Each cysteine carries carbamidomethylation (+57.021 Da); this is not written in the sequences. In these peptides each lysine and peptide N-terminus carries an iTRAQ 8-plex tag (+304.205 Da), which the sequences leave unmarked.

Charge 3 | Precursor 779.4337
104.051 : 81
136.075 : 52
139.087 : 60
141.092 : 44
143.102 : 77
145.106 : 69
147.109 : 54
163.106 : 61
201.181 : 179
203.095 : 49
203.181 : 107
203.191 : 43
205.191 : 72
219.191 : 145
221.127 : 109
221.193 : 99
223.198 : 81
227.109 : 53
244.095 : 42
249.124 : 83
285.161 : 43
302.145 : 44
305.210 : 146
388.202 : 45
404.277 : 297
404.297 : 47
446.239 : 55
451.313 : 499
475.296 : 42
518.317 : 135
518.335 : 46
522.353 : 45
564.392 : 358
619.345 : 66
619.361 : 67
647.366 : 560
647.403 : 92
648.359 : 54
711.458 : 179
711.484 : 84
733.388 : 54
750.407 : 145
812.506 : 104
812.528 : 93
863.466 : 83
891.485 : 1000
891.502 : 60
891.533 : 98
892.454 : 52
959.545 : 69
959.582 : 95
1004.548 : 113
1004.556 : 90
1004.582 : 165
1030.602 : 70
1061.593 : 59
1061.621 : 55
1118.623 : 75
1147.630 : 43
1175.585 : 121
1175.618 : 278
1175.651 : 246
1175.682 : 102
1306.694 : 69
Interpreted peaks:
451.313 → y1 +K
564.392 → y2 +L
711.458 → y3 +F
812.528 → y4 +T
959.582 → y5 +F
404.277 → b1 +V
518.317 → b2 +N
647.366 → b3 +E
891.485 → b5 +MI
1004.582 → b6 +I
1061.593 → b7 +G
1118.623 → b8 +G
1175.651 → b9 +G
1306.694 → b10 +M
619.361 → a3
221.127 → internal-FT-28
249.124 → internal-FT
104.051 → immonium M
305.210 → tag ion
Rank 1: VNEMIIGGGMAFTFLK (high)
Formula: C93[13C]14H174N24[15N]2O27S2
Mass error: -4.3 ppm
Matched intensity: 55%
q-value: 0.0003
Order taken from the database: M4-I5

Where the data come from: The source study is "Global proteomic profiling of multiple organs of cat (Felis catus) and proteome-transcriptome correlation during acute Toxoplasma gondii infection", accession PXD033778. Organism: Felis catus. The sample: time: 7 days post-infection. Protein cleavage by trypsin. Instrument: TripleTOF 5600.